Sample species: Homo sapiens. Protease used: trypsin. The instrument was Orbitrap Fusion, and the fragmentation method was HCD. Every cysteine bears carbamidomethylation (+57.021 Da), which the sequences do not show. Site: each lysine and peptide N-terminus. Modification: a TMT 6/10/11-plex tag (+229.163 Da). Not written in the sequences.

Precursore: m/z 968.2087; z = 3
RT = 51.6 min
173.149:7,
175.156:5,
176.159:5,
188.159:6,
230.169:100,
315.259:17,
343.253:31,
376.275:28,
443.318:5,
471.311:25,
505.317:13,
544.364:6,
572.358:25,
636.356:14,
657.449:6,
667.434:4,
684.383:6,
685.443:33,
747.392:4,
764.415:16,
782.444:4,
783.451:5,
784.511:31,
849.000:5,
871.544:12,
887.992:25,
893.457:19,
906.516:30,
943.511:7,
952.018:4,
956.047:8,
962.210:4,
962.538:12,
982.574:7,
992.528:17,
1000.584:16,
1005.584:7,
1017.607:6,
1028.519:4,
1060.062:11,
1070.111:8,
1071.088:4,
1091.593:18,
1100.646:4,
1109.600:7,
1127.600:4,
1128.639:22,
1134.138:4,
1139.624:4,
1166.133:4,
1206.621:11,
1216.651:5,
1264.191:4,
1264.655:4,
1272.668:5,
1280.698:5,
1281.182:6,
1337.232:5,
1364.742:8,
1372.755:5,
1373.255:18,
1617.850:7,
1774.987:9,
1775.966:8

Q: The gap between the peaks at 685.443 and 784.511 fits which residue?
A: The difference is 99.068, which corresponds to valine (V), residue mass 99.068.

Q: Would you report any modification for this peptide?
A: No, none.

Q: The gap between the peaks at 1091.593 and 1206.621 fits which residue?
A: Taking the difference yields 115.028, in agreement with aspartate (D), residue mass 115.027.

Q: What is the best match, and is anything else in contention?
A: LQTLVSEQPNKDVVEQMEK (0.99)

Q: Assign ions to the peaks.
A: 230.169 = whole tag | 685.443 = b4 | 343.253 = b1 | 784.511 = b5 | 906.516 = b12(2+) | 376.275 = y1 | 471.311 = b2 | 887.992 = y11(2+) | 572.358 = b3 | 1128.639 = b8 | 893.457 = y5 | 1091.593 = y7 | 315.259 = a1 | 992.528 = y6 | 1000.584 = b7 | 764.415 = y4 | 636.356 = y3 | 505.317 = y2 | 962.538 = precursor-NH3(3+) | 871.544 = b6 | 1060.062 = y14(2+) | 1206.621 = y8 | 1774.987 = y11 | 956.047 = b13(2+) | 1070.111 = b15(2+) | 943.511 = y12-NH3(2+) | 1005.584 = b14(2+) | 1109.600 = y15(2+) | 982.574 = b7-H2O | 544.364 = a3 | 684.383 = internal PNKD | 657.449 = a4 | 1280.698 = y18(2+) | 783.451 = internal PNKDV | 1216.651 = y17(2+) | 849.000 = b11(2+) | 443.318 = a2 | 952.018 = y12(2+) | 1166.133 = y16(2+) | 1100.646 = a8 | 1134.138 = b16(2+) | 667.434 = b4-H2O | 962.210 = precursor-H2O(3+) | 782.444 = y9(2+) | 747.392 = y4-NH3

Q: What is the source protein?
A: Kinectin (KTN1, Q86UP2), residues 717 to 735.

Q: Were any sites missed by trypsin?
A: The sequence shows 1: after K11.

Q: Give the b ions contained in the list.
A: b1, b2, b3, b4, b5, b6, b7, b8, b11, b12, b13, b14, b15 and b16.

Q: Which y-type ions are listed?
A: y1, y2, y3, y4, y5, y6, y7, y8, y9, y11, y12, y14, y15, y16, y17 and y18.